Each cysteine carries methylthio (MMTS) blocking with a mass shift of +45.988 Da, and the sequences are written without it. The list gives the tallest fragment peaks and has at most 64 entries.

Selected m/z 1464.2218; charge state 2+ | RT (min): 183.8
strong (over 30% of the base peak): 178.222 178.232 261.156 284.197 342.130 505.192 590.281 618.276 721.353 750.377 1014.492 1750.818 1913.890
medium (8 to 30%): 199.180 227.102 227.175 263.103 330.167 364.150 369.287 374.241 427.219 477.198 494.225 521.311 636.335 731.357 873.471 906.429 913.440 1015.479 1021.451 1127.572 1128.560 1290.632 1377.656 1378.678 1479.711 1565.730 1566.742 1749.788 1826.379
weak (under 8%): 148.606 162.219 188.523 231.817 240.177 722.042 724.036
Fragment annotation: 261.156 -> y2; 374.241 -> y3; 521.311 -> y4; 636.335 -> y5; 750.377 -> y6; 913.440 -> y7; 1014.492 -> y8; 1127.572 -> y9; 1290.632 -> y10; 1377.656 -> y11; 1750.818 -> y15; 1913.890 -> y16; 227.175 -> b2; 284.197 -> b3; 199.180 -> a2; 227.102 -> internal PE; 263.103 -> internal DF; 342.130 -> internal PED; 505.192 -> internal PEDY; 618.276 -> internal PEDYL
Suggested sequence: LLGLPEDYLYGQSTSYLTYNDFINK
Confidence: firm, 99%
Close rivals: none
Chemical formula: C136H199N29O43; Theoretical neutral mass: 2926.4277 Da; Precursor error: +0.5 ppm; Explained intensity: 58%; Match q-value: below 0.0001; Protein match: DNA topoisomerase 2-alpha (Top2a, Q01320); Protein positions: 676-700; Taxon: Mus musculus; Order not shown by the fragments: L4-L9, G11-T14, N24-K25

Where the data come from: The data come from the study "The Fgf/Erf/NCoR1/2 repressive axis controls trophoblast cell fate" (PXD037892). Source organism: Mus musculus. Recorded for this sample: strain: TSGFP trophoblast stem cell line; material: trophoblast stem cells; genotype: Tbl1x-3xFlag overexpression; treatment: PD0325901; dose: 3 µM; extract: anti-FLAG co-immunoprecipitation of nuclear extract, on-bead digest; method: Orbitrap Fusion Lumos. The enzyme used for digestion was trypsin. The peptide ions were fragmented by HCD.